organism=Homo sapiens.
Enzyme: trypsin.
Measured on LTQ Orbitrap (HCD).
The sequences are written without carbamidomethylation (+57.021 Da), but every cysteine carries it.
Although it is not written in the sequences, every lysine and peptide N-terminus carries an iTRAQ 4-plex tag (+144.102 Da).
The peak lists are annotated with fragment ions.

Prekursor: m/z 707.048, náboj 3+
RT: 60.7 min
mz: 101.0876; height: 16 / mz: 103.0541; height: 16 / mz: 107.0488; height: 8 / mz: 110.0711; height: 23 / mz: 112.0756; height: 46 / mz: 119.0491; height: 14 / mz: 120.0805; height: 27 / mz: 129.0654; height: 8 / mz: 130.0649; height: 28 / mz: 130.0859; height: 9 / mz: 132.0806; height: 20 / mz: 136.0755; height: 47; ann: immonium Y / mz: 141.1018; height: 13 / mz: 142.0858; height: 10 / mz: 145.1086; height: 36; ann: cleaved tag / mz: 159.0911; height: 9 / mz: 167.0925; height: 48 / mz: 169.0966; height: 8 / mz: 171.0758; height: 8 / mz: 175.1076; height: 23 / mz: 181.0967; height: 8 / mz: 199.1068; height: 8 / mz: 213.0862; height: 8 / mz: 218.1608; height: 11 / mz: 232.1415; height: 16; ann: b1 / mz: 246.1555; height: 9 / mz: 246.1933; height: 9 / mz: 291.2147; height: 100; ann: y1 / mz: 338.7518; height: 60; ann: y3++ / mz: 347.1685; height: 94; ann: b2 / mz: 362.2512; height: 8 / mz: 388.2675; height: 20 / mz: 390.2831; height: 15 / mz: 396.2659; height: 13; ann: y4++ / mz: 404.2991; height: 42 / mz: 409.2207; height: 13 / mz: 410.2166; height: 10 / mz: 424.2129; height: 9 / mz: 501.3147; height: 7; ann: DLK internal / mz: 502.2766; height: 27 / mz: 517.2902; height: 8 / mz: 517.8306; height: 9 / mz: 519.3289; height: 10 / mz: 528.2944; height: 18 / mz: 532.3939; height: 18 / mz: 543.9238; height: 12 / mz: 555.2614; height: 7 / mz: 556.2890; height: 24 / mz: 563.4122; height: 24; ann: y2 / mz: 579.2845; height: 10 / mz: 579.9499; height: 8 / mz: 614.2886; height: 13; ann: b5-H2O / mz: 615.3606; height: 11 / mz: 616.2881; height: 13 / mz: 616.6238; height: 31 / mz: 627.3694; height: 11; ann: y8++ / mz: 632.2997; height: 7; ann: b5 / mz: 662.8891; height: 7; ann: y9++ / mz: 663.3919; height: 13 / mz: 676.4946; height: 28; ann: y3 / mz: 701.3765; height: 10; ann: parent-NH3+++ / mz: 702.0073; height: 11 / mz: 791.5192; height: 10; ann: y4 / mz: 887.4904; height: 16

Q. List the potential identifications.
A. SDPTSYAGYIEDLKK [0.99]

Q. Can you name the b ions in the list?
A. b1, b2 and b5.